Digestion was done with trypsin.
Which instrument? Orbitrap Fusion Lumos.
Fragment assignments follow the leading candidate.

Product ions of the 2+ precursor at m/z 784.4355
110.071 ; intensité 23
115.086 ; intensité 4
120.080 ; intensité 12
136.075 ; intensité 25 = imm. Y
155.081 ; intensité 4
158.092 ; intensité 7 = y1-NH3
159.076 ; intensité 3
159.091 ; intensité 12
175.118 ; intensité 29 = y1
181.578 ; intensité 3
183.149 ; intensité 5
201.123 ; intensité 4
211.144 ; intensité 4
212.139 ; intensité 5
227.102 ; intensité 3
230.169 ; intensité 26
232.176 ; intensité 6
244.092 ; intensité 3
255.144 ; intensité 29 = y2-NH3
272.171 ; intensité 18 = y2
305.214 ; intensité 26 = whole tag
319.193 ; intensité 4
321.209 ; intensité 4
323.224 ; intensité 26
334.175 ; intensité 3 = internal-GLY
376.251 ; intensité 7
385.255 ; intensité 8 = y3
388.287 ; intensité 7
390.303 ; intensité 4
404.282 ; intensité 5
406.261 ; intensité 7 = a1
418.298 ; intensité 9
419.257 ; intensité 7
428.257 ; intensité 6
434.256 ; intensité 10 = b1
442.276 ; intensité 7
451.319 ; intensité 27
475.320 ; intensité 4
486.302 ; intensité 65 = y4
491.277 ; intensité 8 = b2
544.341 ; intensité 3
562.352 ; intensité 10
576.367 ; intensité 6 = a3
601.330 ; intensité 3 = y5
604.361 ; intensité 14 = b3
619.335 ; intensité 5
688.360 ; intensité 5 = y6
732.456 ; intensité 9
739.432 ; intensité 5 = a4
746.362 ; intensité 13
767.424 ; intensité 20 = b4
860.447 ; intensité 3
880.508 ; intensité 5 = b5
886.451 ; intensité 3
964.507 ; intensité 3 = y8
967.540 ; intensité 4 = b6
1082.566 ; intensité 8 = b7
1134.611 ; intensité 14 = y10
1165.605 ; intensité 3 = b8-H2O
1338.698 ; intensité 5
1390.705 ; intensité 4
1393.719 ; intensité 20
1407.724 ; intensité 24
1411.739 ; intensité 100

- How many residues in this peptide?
  11 residues in total.

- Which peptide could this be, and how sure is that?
  [TMTpro]-EGLYLSDTLPR [0.99]

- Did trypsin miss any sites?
  Zero missed sites.